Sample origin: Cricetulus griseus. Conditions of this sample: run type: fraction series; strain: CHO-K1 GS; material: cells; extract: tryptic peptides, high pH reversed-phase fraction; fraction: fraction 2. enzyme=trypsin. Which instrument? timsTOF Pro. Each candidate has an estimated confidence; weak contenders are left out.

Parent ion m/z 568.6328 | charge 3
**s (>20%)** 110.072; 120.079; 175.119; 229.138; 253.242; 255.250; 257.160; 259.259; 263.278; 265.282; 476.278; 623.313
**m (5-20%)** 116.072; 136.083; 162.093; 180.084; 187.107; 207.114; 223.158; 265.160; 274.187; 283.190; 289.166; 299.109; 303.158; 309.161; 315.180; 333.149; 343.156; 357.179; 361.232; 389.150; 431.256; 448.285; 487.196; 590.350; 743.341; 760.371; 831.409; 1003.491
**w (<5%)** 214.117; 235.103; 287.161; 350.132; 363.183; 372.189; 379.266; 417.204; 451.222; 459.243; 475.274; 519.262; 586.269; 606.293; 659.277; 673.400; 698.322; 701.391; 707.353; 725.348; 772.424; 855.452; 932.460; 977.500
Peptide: (+304.21)-GNPQATAHSFDVR
Reliability: near certain
Also possible: none
PTMs: a TMTpro tag on the N-terminus | Chemical formula: C67[13C]7H115N21[15N]2O23 | Mass error: +3.2 ppm | Intensity explained: 42% | Protein's organism: Cricetulus griseus | Measured neutral mass: 1702.877 Da
Marked peaks: 110.07 (Imm-H), 120.08 (Imm-F), 175.12 (y1), 257.16 (y2-NH3), 274.19 (y2), 303.16 (y5-H2O++), 350.13 (int(SFD)), 372.19 (y3-NH3), 448.29 (a2), 476.28 (b2), 487.20 (int(HSFD)), 519.26 (y4-NH3), 606.29 (y5-NH3), 623.31 (y5), 701.39 (b4), 743.34 (y6-NH3), 760.37 (y6), 772.42 (b5), 831.41 (y7), 855.45 (b6-H2O), 932.46 (y8), 1003.49 (y9)